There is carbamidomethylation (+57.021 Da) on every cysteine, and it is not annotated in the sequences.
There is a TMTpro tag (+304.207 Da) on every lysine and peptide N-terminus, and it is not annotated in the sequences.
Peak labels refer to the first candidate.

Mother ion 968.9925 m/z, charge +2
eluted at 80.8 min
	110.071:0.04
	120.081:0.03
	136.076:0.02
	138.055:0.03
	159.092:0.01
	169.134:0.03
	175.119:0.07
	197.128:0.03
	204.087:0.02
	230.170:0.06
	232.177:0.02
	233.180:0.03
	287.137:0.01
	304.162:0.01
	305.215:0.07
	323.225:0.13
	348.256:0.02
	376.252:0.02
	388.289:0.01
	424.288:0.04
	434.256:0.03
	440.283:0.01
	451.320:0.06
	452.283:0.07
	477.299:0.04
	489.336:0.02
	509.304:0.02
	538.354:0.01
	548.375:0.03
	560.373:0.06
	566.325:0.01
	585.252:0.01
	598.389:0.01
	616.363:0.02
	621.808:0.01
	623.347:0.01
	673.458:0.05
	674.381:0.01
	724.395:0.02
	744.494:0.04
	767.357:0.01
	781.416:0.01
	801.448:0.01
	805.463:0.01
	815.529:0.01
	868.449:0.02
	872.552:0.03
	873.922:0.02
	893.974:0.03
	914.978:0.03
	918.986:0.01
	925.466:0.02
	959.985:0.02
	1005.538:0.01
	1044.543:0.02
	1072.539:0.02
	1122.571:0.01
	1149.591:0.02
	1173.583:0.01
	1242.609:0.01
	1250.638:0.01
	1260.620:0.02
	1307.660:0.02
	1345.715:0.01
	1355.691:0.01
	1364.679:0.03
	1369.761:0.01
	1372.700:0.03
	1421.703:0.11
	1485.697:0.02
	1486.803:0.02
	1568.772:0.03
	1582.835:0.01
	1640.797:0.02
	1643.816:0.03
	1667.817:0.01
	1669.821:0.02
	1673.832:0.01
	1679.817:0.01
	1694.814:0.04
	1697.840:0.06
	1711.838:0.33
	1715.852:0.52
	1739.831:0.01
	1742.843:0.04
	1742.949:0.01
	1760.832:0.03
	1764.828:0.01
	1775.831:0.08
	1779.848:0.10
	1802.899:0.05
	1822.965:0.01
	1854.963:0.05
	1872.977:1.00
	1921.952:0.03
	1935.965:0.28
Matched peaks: 175.12 y1; 304.16 y2; 1485.70 y15; 452.28 b1; 509.30 b2; 566.33 b3; 623.35 b4; 724.40 b5; 781.42 b6; 868.45 b7; 925.47 b8; 1072.54 b9; 1173.58 b10; 1260.62 b11; 287.14 y2-17; 801.45 y7-64; 1005.54 y9-64; 1149.59 y11-64; 1250.64 y12-64; 1307.66 y13-64; 1364.68 y14-64; 1421.70 y15-64; 1242.61 b11-18; 1355.69 b12-18; 424.29 a1; 1044.54 a9; 959.99 precursor-18^2; 120.08 immonium F; 305.22 intact tag
Hits:
1. FGGGTGSGFTSLLM(ox)ER 0.90
Monoisotopic mass: 1935.9685 Da; Matched intensity: 17%; Backbone bonds with an ion: 13 of 15; Specificity: one end was not made by the enzyme

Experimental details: Taxon: Rattus norvegicus. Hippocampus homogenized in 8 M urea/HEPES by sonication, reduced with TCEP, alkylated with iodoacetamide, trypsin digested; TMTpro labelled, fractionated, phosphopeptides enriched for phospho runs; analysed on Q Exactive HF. Peptides were produced with trypsin as the protease. Source instrument: Q Exactive HF.